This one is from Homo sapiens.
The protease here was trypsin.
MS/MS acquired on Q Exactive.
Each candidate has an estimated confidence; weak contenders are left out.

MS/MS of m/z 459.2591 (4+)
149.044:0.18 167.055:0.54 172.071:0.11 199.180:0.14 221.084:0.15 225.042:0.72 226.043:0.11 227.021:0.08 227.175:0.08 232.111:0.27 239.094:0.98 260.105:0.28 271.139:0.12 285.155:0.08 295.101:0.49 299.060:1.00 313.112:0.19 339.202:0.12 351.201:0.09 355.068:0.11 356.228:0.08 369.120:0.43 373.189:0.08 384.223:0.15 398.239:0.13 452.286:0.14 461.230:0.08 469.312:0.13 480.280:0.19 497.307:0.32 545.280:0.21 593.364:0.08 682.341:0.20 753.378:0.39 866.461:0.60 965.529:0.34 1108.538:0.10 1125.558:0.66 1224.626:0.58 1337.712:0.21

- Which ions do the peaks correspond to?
  351.201 → y3 +FGK
545.280 → y4 +H(+57.02)
682.341 → y5 +H
753.378 → y6 +A
866.461 → y7 +L
965.529 → y8 +V
1125.558 → y9 +C(+57.02)
1224.626 → y10 +V
1337.712 → y11 +L
227.175 → b2 +LL
398.239 → b4 +GN
497.307 → b5 +V
1108.538 → y9-NH3
480.280 → b5-NH3
593.364 → b6-NH3
199.180 → a2
469.312 → a5
271.139 → internal-GNV
285.155 → internal-LGN
373.189 → internal-LVC(+57.02)
384.223 → internal-LGNV

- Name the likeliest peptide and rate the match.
  LLGNVLVC(+57.02)VLAHH(+57.02)FGK
Reliability: 0.85
Close rivals: anything else (prob. 0.15)